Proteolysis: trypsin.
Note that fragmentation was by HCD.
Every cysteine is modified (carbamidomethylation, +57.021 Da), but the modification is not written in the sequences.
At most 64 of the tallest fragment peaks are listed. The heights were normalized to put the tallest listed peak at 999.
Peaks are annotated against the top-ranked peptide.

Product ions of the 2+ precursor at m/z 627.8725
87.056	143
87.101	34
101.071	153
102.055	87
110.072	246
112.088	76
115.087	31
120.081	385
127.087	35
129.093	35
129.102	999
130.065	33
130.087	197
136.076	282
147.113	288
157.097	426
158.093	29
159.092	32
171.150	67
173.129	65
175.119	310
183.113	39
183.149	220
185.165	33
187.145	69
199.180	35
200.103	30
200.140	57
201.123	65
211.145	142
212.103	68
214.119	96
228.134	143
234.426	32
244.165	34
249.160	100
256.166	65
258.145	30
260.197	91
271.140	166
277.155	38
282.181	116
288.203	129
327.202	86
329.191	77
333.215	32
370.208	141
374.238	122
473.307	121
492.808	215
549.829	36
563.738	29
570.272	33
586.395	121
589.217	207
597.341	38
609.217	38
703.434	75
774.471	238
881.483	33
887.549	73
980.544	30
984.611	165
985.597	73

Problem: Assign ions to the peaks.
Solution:
y1 147.113
y3 333.215
y6 703.434
y7 774.471
y8 887.549
y9 984.611
y9 2+ 492.808
y10 2+ 549.829
b1 157.097
b2 271.140
y1-NH3 130.087
a1 129.102
internal PLA 282.181
immonium N 87.056
immonium E 102.055

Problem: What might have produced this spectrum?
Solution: [Carbamyl]-INPLALKESVK
Estimated confidence: almost certain

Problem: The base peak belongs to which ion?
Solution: m/z 129.102 is labelled a1, which refers to the first residue (I), charge 1+, minus CO.

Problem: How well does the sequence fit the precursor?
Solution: The calculated m/z comes out at 627.8744, for an error of -3.1 ppm.